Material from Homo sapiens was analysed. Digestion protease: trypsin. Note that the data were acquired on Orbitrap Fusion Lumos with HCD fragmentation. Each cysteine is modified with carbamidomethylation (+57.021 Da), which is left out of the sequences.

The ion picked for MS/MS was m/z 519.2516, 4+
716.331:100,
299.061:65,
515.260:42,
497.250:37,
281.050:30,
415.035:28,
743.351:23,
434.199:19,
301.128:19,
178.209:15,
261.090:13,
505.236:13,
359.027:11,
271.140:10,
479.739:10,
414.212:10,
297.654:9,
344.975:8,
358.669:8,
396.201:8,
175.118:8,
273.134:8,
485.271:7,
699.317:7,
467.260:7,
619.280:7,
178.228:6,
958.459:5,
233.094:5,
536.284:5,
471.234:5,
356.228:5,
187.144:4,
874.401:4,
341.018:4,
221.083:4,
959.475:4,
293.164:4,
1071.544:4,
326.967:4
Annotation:
- y1, 175.12
- internal ME-CO, 233.09
- internal ME, 261.09
- a2, 273.13
- b5-H2O(2+), 297.65
- b2, 301.13
- internal LK(gg), 356.23
- y7(2+), 358.67
- b3-H2O, 396.20
- b3, 414.21
- y4, 434.20
- internal ELK(gg)-H2O, 467.26
- y8(2+), 479.74
- internal ELK(gg), 485.27
- b4-H2O, 497.25
- y5, 505.24
- b4, 515.26
- y9(2+), 536.28
- y6, 619.28
- y7, 716.33
- b6, 743.35
- b7, 874.40
- y8, 958.46
- y9, 1071.54
Candidate: HYITPMMELK(gg)PNAGSDR
How sure: high, 99%
Monoisotopic mass: 2072.9772 Da
Intensity explained: 64%
Bonds covered: 12 of 16
Organism: Homo sapiens
Peptide ends: one end was not made by the enzyme
Order taken from the database: H1-Y2, P5-M6, G14-D16